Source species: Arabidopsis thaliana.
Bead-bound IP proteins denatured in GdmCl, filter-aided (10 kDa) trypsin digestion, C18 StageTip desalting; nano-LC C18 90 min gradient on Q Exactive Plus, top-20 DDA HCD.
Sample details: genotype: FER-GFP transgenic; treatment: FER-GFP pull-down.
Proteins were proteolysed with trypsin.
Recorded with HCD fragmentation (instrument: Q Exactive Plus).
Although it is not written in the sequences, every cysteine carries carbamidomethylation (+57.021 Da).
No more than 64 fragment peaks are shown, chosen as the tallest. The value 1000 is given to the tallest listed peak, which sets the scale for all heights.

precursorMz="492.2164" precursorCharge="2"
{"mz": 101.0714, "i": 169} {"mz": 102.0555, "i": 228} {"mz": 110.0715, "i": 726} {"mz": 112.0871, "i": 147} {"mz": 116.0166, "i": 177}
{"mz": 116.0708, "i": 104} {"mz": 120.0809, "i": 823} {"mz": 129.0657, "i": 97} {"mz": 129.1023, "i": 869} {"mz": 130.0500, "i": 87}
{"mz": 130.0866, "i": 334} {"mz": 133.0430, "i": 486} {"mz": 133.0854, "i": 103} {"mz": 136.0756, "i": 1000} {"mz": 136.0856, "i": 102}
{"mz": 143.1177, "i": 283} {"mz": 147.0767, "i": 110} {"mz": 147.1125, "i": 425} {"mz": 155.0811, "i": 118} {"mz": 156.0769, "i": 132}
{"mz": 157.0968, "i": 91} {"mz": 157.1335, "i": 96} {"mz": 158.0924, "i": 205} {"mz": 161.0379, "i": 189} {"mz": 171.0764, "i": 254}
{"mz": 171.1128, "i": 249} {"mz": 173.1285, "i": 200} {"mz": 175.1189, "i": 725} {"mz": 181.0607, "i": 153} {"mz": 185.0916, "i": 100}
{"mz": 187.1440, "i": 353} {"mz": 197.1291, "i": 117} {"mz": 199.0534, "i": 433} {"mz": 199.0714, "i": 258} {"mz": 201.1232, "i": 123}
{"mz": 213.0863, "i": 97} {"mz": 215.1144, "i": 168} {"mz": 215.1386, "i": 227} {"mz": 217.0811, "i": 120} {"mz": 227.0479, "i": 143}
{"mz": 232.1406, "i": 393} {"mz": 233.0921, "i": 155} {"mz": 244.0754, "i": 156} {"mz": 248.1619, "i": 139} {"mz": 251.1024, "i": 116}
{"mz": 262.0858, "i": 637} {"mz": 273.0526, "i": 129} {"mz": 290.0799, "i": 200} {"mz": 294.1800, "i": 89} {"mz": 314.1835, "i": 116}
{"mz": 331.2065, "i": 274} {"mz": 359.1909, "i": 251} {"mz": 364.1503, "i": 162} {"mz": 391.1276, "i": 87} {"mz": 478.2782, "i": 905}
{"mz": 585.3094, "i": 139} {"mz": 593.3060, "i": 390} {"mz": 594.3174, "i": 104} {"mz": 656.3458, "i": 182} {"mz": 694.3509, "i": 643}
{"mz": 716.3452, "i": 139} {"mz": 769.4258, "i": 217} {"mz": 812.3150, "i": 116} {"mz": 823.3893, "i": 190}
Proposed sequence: CETDFVGR
Certainty: 0.99
Alternative assignments: nothing close
PTMs: only the fixed ones
Molecular formula: C40H62N12O15S
Error: +0.4 ppm
Explained intensity: 40%
Bond coverage: 7 of 7
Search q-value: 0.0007
Order taken from the database: none
Peak labels:
m/z 478.2782: y4
m/z 120.0809: F immonium
m/z 175.1189: y1
m/z 694.3509: y6
m/z 262.0858: a2
m/z 133.0430: a1
m/z 232.1406: y2
m/z 593.3060: y5
m/z 331.2065: y3
m/z 102.0555: E immonium
m/z 158.0924: y1-17
m/z 290.0799: b2
m/z 823.3893: y7
m/z 215.1144: y2-17
m/z 364.1503: TDF internal
m/z 112.0871: R-17 immonium
m/z 314.1835: y3-17
m/z 391.1276: b3